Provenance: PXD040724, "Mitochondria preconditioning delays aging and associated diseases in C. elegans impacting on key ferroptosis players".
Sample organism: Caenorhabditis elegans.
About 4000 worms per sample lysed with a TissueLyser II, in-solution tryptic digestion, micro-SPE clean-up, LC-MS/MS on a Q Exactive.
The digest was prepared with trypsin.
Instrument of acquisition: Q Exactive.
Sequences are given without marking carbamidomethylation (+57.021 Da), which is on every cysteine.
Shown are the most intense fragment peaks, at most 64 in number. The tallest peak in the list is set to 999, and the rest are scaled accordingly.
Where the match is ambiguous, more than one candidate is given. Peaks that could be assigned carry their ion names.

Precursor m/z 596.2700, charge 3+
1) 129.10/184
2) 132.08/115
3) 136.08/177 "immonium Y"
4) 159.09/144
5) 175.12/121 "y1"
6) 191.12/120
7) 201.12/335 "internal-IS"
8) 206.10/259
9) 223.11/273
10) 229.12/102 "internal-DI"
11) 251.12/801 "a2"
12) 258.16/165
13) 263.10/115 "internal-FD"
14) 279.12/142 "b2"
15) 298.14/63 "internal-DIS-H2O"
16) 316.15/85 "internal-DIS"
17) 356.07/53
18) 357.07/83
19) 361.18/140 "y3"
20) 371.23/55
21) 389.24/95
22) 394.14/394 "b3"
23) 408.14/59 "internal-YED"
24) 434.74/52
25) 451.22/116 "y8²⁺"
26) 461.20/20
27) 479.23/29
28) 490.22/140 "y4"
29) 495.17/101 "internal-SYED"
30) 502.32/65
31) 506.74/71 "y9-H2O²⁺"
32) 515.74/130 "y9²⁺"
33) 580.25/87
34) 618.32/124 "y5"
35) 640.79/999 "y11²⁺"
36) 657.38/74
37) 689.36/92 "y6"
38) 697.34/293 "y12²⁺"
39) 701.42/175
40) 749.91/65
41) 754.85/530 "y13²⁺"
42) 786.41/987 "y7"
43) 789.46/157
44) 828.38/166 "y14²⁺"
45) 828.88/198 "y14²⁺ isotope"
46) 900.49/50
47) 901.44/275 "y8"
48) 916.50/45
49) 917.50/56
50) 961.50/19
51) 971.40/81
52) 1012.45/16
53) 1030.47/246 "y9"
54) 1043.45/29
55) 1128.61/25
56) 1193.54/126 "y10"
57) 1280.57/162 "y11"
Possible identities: {"MFDISYEDPAKEGER": "very strong, 99%"}
Modifications: none
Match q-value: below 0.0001
From protein: proline--tRNA ligase (pars-1, Q22620)
Position in protein: 326-340
Taxon: Caenorhabditis elegans
Measured neutral mass: 1785.788 Da
Probably mixed in: WVKLEPNQSAQILEK, charge 3, m/z 595.00; its peaks: y3 389.24, y4 502.32, y6 701.42, y8 916.50